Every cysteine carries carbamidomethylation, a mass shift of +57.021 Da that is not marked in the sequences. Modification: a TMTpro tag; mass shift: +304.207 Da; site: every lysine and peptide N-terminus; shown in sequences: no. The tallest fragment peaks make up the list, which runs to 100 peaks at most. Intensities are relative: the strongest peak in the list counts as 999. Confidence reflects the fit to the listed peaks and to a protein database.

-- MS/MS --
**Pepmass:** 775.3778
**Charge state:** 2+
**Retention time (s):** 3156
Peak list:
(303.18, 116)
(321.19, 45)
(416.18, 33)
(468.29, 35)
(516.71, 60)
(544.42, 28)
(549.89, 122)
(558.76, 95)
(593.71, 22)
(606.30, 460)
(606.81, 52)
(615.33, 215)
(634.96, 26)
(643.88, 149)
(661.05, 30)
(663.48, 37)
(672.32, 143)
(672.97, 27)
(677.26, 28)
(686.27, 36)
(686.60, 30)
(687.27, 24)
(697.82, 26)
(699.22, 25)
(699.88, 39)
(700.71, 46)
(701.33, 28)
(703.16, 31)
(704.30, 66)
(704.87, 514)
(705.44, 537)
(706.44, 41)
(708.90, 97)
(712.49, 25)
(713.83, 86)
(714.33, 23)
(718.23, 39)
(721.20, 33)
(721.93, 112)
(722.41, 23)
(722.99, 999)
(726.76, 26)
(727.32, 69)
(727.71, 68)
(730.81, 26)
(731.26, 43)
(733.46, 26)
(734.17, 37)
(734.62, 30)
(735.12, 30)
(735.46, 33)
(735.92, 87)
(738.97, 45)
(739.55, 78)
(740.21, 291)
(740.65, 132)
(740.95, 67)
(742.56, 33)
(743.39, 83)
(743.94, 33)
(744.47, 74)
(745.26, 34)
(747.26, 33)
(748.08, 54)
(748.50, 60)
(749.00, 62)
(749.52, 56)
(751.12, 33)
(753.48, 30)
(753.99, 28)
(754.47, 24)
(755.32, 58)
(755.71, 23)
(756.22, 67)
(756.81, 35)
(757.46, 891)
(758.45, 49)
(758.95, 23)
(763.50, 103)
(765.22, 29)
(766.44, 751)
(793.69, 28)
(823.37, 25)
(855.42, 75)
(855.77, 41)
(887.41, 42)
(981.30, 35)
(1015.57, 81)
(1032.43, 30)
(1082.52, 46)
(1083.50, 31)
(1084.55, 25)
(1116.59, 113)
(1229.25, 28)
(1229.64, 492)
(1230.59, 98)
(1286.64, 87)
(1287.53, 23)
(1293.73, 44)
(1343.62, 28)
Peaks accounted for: y4+ at 321.19, y7+ at 663.48, y8+ at 823.37, y11+ at 1082.52, b1+ at 468.29, b4+ at 727.32, b5+ at 887.41, b6+ at 1015.57, b7+ at 1116.59, b8+ at 1229.64, b9+ at 1286.64, b10+ at 1343.62, y4-H2O+ at 303.18, precursor-H2O++ at 766.44, y11+ iso1 at 1083.50, b8+ iso1 at 1230.59, b9+ iso1 at 1287.53
Best hit: YTSACQTIGGTS
How sure: 0.99
Not ruled out: none found
PTMs: only the fixed ones | Calculated monoisotopic mass: 1548.7415 Da | Error: -0.3 ppm | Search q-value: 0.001 | Organism: Streptomyces formicae | Measured neutral mass: 1548.741 Da | Termini: one end was not made by the enzyme

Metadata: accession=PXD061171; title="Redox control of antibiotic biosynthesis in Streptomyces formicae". The sample is from Streptomyces formicae. Conditions of this sample: material: whole-cell biomass; medium: SFM agar; time: 5 days growth. Digestion of the proteins employed trypsin. Mass spectrometer Orbitrap Eclipse, fragmentation CID. Fragment m/z values are accurate only to about 0.5.